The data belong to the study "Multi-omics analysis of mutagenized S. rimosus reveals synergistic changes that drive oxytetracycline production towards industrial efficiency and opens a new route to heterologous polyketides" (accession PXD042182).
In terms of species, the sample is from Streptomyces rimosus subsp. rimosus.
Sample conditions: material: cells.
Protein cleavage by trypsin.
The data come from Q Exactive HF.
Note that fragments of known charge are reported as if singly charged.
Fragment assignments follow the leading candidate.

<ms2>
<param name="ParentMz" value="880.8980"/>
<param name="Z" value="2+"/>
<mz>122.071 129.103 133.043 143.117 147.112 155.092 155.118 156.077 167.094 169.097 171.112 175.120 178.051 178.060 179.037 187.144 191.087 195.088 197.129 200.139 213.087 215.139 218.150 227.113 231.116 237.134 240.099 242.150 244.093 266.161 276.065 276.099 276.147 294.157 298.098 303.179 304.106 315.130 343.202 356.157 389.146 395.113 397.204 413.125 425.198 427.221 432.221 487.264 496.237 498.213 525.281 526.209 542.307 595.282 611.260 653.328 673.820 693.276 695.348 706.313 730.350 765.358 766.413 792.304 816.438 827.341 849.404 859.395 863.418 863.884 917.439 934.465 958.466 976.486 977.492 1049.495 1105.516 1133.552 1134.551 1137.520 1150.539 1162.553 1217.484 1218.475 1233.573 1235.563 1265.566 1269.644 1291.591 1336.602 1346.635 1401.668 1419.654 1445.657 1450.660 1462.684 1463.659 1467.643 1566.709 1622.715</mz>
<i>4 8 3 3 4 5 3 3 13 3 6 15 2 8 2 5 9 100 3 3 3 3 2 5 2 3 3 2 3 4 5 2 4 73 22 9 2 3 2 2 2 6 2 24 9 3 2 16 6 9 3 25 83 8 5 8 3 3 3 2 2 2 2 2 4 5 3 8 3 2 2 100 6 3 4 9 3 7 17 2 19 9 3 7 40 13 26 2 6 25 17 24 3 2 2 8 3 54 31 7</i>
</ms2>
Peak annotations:
* 175.12 = y1 +R
* 303.18 = y2 +Q
* 432.22 = y3 +E
* 595.28 = y4 +Y
* 934.47 = y7 +PLE
* 1049.50 = y8 +D
* 1150.54 = y9 +T
* 1265.57 = y10 +D
* 1336.60 = y11 +A
* 1467.64 = y12 +M
* 1566.71 = y13 +V
* 195.09 = b2 +GH
* 294.16 = b3 +V
* 425.20 = b4 +M
* 496.24 = b5 +A
* 611.26 = b6 +D
* 827.34 = b8 +TD
* 706.31 = y5-H2O
* 917.44 = y7-NH3
* 276.15 = b3-H2O
* 167.09 = a2
* 266.16 = a3
* 397.20 = a4
* 213.09 = internal DP
* 231.12 = internal VM
* 237.13 = internal HV
* 427.22 = internal TDPL
Suggested sequence: GHVMADTDPLEYEQR [0.99]
Modified residues: none
Formula: C74H113N21O27S
Error: -1.2 ppm
Bond coverage: 11 of 14
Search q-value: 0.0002
Neutral mass: 1759.781 Da
Residues the ladder does not order: G1-H2, P9-E11